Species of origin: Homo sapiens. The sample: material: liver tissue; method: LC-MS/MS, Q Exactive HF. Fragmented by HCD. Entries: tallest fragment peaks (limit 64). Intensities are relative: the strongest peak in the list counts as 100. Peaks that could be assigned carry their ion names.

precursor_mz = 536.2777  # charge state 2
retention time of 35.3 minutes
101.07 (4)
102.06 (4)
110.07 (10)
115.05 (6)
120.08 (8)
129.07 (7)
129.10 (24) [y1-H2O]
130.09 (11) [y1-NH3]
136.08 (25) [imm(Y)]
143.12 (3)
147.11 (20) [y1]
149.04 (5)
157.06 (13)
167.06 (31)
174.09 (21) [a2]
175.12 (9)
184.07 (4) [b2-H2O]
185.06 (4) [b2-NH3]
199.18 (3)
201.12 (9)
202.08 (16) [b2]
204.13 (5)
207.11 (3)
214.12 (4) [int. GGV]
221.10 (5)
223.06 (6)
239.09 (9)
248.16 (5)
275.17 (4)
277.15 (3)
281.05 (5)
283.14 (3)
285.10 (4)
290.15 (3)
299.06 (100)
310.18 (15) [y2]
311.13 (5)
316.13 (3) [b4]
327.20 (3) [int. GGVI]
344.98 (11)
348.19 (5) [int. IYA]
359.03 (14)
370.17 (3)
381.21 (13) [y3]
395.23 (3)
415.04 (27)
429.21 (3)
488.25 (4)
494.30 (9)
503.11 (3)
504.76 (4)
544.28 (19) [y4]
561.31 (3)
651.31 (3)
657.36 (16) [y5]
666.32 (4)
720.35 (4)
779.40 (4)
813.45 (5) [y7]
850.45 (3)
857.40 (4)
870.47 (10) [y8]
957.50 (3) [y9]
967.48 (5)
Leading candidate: NSGGVIYAYK - firm
PTMs: none
Chemical formula: C49H74N12O15
Calculated monoisotopic mass: 1070.5397 Da
Precursor mass error: +1.1 ppm
Matched intensity: 37%
Cleavages seen: 9 of 9
Organism: Homo sapiens